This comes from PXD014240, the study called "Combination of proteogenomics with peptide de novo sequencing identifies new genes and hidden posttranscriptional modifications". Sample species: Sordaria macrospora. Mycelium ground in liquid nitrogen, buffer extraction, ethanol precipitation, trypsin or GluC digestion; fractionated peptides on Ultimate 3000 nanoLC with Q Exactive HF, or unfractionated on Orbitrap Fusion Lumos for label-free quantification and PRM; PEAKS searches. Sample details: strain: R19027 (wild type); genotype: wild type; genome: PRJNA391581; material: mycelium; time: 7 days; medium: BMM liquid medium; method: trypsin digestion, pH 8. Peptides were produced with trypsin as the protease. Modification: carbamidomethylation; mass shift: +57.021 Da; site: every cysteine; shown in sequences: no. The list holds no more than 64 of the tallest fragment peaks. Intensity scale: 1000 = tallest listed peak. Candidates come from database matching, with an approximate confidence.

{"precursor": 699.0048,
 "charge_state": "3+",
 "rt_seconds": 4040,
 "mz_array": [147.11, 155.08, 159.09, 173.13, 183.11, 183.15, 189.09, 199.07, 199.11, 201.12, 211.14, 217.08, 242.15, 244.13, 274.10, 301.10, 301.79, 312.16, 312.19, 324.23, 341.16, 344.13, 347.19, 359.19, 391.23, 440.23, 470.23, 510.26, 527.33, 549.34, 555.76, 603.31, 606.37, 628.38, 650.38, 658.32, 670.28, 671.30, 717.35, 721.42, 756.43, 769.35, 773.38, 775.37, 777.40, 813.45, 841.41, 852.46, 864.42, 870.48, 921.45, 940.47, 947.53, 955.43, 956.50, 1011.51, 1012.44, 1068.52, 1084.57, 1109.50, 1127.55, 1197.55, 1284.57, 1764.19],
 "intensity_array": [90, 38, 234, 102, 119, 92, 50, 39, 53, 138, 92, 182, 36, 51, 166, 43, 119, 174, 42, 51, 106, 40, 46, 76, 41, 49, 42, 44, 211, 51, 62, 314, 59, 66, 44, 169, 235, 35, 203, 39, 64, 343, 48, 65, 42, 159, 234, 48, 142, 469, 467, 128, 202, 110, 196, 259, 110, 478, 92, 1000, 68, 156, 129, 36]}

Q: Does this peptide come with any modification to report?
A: Negative.

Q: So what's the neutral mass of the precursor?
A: Using (m/z − 1.00728) × 3, the mass is 2093.993 Da.

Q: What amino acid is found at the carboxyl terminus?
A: K (lysine).

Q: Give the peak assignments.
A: 147.11 -> y1 | 347.19 -> y3 | 510.26 -> y4 | 670.28 -> y5 | 769.35 -> y6 | 955.43 -> y7 | 1012.44 -> y8 | 1109.50 -> y9 | 244.13 -> b3 | 549.34 -> b6-H2O | 650.38 -> b7-H2O | 721.42 -> b8-H2O | 312.19 -> internal TPI | 324.23 -> internal PIL | 341.16 -> internal PGW | 440.23 -> internal PGWV | 159.09 -> immonium W

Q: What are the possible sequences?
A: AATPILTASCPGWVCYAEK
Confidence: firm, 99%

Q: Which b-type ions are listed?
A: b3.

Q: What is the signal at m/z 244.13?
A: You are looking at b3 at m/z 244.13, which corresponds to the first 3 residues (AAT), charge 1+.

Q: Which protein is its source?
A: Cytosolic Fe-S cluster assembly factor NAR1 (SMACR_02924, A0A8S9A0D7), residues 206 to 224.